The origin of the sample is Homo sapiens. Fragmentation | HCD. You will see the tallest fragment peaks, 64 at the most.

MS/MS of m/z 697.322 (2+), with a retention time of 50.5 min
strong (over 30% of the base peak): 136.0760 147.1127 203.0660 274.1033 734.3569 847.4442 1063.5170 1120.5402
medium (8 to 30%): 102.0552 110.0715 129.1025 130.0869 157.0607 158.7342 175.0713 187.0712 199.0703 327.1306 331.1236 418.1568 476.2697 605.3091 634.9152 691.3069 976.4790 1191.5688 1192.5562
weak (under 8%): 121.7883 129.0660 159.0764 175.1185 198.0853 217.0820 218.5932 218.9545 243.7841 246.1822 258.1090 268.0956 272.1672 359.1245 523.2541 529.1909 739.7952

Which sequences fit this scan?
SDAGSELEETEVK
Confidence: firm

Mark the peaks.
[(102.0552, "Imm-E"), (129.0660, "internal AG"), (129.1025, "y1-18"), (130.0869, "y1-17"), (147.1127, "y1"), (159.0764, "internal DA-28"), (175.0713, "a2"), (187.0712, "internal DA"), (199.0703, "internal SE-18"), (203.0660, "b2"), (217.0820, "internal SE"), (246.1822, "y2"), (274.1033, "b3"), (331.1236, "b4"), (418.1568, "b5"), (476.2697, "y4"), (523.2541, "y9-18(2+)"), (529.1909, "b6-18"), (605.3091, "y5"), (734.3569, "y6"), (847.4442, "y7"), (976.4790, "y8"), (1063.5170, "y9"), (1120.5402, "y10"), (1191.5688, "y11")]

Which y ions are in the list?
y1, y2, y4, y5, y6, y7, y8, y9, y10 and y11.

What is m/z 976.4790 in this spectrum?
That peak, m/z 976.4790, is y8: the last 8 residues (ELEETEVK), charge 1+.